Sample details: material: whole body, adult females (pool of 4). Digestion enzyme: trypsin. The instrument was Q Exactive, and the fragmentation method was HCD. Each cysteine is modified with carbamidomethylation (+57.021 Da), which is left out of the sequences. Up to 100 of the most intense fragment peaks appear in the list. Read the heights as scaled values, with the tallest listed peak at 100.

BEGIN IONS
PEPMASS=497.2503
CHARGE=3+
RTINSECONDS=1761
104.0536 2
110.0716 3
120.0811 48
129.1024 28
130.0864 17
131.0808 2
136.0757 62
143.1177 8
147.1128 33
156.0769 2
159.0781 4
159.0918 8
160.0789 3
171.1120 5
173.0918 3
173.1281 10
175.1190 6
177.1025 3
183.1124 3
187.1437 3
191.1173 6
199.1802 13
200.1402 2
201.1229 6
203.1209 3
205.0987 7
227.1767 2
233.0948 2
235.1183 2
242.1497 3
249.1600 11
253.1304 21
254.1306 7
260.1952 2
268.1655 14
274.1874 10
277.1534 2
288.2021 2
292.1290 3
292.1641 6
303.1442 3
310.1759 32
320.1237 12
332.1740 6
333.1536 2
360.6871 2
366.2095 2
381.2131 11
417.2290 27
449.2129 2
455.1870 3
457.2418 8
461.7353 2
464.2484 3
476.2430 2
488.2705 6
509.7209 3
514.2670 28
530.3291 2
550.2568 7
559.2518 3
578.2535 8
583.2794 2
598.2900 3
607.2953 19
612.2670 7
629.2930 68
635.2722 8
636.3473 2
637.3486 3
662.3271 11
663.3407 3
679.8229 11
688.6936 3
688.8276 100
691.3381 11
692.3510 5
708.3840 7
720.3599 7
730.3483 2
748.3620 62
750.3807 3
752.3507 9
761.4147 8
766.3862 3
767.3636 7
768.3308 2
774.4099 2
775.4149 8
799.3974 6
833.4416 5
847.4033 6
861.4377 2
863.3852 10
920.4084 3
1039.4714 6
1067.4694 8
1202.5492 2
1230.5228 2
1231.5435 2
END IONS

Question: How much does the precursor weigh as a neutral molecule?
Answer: Neutral mass: 1488.729 Da; formula: (m/z − 1.00728) × 3.

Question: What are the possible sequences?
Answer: {"IYREEGLN(deam)GFYK": 0.99}

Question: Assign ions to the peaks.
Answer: F immonium (120.0811), y1-H2O (129.1024), y1-NH3 (130.0864), Y immonium (136.0757), int GL-CO (143.1177), y1 (147.1128), int GL (171.1120), int GF-CO (177.1025), int GF (205.0987), a2 (249.1600), b2 (277.1534), y2-H2O (292.1641), y2 (310.1759), int N(deam)GF (320.1237), int YRE (449.2129), y3 (457.2418), y4 (514.2670), int YREE (578.2535), y10-H2O^2 (598.2900), y10^2 (607.2953), y5-NH3 (612.2670), y5 (629.2930), a5 (663.3407), y11-H2O^2 (679.8229), y11^2 (688.8276), b5 (691.3381), b6-H2O (730.3483), b6 (748.3620), y7 (799.3974), b7 (861.4377), y9-H2O (1039.4714)

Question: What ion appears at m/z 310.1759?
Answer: What appears at m/z 310.1759 is y2, namely the last 2 residues (YK), charge 1+.

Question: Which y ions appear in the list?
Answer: y1, y2, y3, y4, y5, y7, y10 and y11.

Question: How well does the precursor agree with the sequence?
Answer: Calculation gives m/z 497.2489, hence an error of +2.8 ppm.

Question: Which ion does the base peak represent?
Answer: m/z 688.8276 is identified as y11^2, representing the last 11 residues (YREEGLNGFYK), charge 2+.